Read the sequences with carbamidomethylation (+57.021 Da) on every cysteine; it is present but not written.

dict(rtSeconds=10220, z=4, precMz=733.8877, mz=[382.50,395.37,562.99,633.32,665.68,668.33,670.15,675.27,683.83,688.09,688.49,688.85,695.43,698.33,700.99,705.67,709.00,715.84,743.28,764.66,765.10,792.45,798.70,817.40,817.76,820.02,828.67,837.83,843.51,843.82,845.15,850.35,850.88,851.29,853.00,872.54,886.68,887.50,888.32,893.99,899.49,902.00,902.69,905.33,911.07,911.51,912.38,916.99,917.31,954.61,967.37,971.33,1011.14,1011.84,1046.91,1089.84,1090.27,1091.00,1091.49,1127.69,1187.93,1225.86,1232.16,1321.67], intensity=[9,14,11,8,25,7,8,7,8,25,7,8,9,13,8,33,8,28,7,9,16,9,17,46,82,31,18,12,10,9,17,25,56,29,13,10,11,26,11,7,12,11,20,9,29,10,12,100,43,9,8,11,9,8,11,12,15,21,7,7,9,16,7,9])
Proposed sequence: AIAQVGTISANSDETVGKLIAEAM(ox)DKVGK, 90%
Mods: oxidation on M24
Calculated mass: 2931.5223 Da
Explained intensity: 31%
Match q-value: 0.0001
From protein: Chaperonin GroEL (groEL, P0A6F7)
Location: 143-171
Species: Escherichia coli
Measured neutral mass: 2931.522 Da
Order not fixed by the main ion series: A1-I2, A3-Q4, G6-I8, N11-D13, E14-V16, G17-K29
Assignments:
* 916.99 = y(27)+++
* 817.76 = y(24)+++
* 850.88 = y(25)+++
* 1225.86 = y(24)++
* 1090.27 = y(21)++
* 698.33 = y(20)+++
* 853.00 = y(16)++
* 912.38 = b(10)
* 1046.91 = y(20)++
* 1011.14 = y(19)++
* 688.49 = y(13)++
* 675.27 = y(6)-H2O

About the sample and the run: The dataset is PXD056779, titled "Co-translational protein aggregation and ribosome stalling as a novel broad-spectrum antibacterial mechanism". In terms of species, the sample is from Escherichia coli. Conditions of this sample: material: cells. The sample was digested using trypsin. Spectra were acquired on LTQ Orbitrap Elite. MS2 resolution: low (0.5 m/z tolerance).